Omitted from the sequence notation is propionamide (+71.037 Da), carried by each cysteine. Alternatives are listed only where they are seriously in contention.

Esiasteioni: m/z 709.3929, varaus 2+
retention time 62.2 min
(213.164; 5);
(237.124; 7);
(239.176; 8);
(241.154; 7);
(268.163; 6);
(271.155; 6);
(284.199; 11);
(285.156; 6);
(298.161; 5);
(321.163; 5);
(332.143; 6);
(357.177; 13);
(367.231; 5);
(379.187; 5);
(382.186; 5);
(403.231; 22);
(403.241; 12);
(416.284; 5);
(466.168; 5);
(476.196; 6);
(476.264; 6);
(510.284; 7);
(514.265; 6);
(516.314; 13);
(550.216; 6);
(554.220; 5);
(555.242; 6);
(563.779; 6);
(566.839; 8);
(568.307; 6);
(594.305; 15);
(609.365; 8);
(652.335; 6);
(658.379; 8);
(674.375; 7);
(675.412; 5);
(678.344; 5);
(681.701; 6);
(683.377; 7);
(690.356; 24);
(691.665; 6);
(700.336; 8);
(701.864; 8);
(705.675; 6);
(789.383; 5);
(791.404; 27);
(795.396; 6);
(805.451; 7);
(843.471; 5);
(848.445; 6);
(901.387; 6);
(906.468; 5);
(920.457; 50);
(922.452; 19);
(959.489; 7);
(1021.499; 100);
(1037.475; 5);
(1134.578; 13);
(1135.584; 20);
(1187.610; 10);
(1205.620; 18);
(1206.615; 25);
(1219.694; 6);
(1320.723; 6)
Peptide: VLALTETCLVER [confident, 99%]
Formula: C61H108N16O20S | Theoretical neutral mass: 1416.7647 Da | Backbone bonds with an ion: 8 of 11 | Residues whose order the peaks leave open: V1-L2, V10-R12
Assignments: 403.231 y3, 516.314 y4, 690.356 y5, 791.404 y6, 920.457 y7, 1021.499 y8, 1134.578 y9, 1205.620 y10, 284.199 b3, 1187.610 y10-18, 594.305 y10-18^2+, 609.365 b6-18, 332.143 TET internal, 1206.615 y10 M+1

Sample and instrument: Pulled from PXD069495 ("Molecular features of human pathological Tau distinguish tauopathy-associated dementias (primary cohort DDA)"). Origin (species): Homo sapiens. Sample details: material: cerebral cortex; clinical group: chronic traumatic encephalopathy; extract: sarkosyl-insoluble fraction. The digest was prepared with trypsin. Measured on timsTOF Pro.